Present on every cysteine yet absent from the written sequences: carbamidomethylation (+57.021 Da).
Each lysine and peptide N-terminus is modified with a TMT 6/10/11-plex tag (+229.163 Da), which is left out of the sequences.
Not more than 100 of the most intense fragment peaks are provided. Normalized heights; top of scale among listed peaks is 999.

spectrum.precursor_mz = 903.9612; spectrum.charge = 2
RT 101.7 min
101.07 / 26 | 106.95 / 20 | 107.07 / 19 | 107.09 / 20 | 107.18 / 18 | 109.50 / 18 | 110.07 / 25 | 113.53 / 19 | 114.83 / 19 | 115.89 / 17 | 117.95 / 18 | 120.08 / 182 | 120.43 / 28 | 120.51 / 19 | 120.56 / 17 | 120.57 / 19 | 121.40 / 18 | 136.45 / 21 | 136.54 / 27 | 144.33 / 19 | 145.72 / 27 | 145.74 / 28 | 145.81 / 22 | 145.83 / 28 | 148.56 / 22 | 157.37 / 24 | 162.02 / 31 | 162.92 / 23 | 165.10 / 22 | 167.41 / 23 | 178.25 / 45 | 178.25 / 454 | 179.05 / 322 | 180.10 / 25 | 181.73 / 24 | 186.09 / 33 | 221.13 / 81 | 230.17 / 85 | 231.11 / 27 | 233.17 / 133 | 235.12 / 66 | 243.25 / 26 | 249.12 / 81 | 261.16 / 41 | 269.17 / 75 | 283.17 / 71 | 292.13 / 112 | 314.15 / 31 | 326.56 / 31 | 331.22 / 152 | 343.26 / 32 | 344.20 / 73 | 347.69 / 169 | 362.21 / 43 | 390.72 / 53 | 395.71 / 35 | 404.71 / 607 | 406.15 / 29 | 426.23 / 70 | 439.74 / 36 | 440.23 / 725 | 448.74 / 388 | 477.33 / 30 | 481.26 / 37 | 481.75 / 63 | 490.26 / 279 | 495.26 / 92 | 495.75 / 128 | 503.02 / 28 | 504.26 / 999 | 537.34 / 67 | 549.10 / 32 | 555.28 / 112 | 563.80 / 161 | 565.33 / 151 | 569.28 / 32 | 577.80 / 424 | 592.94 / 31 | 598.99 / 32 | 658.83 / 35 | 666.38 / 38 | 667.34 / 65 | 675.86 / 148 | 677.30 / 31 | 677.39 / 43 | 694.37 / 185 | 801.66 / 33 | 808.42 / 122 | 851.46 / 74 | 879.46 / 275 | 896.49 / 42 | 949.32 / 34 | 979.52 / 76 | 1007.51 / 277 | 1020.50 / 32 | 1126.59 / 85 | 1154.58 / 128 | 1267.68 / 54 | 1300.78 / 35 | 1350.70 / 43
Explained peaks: y1 (179.05), y2 (292.13), b1 (331.22), b3 (565.33), b4 (694.37), b5 (808.42), b6 (879.46), b6++ (440.23), b7 (1007.51), b7++ (504.26), b8 (1154.58), b8++ (577.80), b9 (1267.68), b7-H2O++ (495.26), b7-NH3++ (495.75), b8-NH3++ (569.28), b10-H2O (1350.70), b10-H2O++ (675.86), a3 (537.34), a4 (666.38), a6 (851.46), a7 (979.52), a8 (1126.59), int. NA (186.09), int. TF-CO (221.13), int. TF-H2O (231.11), int. FL-CO (233.17), int. PH (235.12), int. TF (249.12), int. FL (261.16), int. NAQ (314.15), int. FLT-H2O (344.20), int. FLT (362.21), int. PHENAQ (677.30), imm Q (101.07), imm H (110.07), imm F (120.08), intact tag (230.17)
ID: TPHENAQFLTFIC
ID confidence: 70%
Lower-ranked matches: TPHENAQFLTFLC (prob. 25%)
Precursor neutral mass: 1805.908 Da

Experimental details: Derived from Desulfitobacterium hafniense DCB-2. Recorded for this sample: strain: DCB-2; material: cells; extract: OFF-Gel peptide fraction; fraction: 04. Proteins were cut into peptides with trypsin. Mass spectrometer: Orbitrap Fusion Lumos. Fragmentation method: HCD.